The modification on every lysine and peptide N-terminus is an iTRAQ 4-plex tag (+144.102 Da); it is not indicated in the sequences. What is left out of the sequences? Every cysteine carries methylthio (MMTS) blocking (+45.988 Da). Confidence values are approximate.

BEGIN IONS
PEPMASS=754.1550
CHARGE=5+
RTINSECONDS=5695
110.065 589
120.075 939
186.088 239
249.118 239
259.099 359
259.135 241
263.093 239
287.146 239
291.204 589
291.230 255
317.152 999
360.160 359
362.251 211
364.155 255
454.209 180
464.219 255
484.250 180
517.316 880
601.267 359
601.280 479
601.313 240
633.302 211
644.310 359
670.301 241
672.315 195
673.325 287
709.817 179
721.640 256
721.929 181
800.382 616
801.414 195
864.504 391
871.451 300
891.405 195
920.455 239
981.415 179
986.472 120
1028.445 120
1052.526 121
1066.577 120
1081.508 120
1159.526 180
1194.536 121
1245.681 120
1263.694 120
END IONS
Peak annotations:
* 317.152 = b(2)
* 464.219 = b(3)
* 517.316 = y(3)
* 601.280 = b(4)
* 672.315 = b(5)
* 800.382 = b(6)
* 864.504 = y(6)
* 920.455 = y(14)^2+
* 1159.526 = b(9)
Top hit: GDFHAQPFDEETFDFEFSNVFDHALYPEK
ID confidence: 90%
PTMs: only the fixed ones | Elemental formula: C170[13C]6H236N38[15N]2O53 | Theoretical neutral mass: 3765.7143 Da | Neutral mass: 3765.739 Da | Residues the ladder does not order: G1-D2, P7-D9, E10-F15, E16-H23, A24-Y26, P27-K29

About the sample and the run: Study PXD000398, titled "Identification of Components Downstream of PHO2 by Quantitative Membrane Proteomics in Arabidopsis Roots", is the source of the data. Sample origin: Arabidopsis thaliana. Experimental condition: material: root; fraction: SCX fraction 48. The digestion used trypsin. The instrument in this experiment was TripleTOF 5600.